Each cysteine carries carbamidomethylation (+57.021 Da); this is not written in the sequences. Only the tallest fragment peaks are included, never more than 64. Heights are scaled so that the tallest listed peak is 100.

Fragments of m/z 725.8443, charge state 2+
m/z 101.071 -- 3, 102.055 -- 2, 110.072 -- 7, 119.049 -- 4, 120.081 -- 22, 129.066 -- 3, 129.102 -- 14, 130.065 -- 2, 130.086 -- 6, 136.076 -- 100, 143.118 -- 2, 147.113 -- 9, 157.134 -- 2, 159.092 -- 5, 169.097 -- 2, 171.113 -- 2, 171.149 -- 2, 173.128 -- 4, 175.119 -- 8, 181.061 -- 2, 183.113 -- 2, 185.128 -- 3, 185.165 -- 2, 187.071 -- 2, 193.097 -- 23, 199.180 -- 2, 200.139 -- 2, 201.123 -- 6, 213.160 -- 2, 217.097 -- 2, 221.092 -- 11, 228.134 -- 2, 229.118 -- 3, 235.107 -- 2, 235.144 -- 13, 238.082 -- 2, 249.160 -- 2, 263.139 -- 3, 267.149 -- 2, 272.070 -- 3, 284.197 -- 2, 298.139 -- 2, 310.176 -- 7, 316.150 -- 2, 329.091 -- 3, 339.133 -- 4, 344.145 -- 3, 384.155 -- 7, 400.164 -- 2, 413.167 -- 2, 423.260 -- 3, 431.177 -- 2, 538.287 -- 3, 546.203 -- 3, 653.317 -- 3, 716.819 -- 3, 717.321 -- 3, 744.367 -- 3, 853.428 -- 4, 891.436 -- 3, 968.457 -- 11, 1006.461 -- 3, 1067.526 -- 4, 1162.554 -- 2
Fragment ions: y(1) (147.11); y(2) (310.18); y(3) (423.26); y(4) (538.29); y(5) (653.32); y(7) (853.43); y(8) (968.46); y(9) (1067.53); b(2) (221.09); b(3) (384.16); y(1)-H2O (129.10); y(1)-NH3 (130.09); a(2) (193.10); precursor-NH3++ (717.32); int. SL-CO (173.13); int. SL-H2O (183.11); int. SL (201.12); int. LD (229.12); int. YV-CO (235.14); int. YV (263.14); int. DSL-H2O (298.14); int. DSL (316.15); int. LDD (344.15); int. DSLD (431.18); immonium Y (136.08)
Peptide call: GYYVDSLDDLYK
Assignment confidence: high, 99%
Calculated monoisotopic mass: 1449.6664 Da; Error: +5.3 ppm; Intensity explained: 66%; Bond coverage: 9 of 11

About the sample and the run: Protease used: trypsin. MS instrument: Q Exactive | fragmentation: HCD.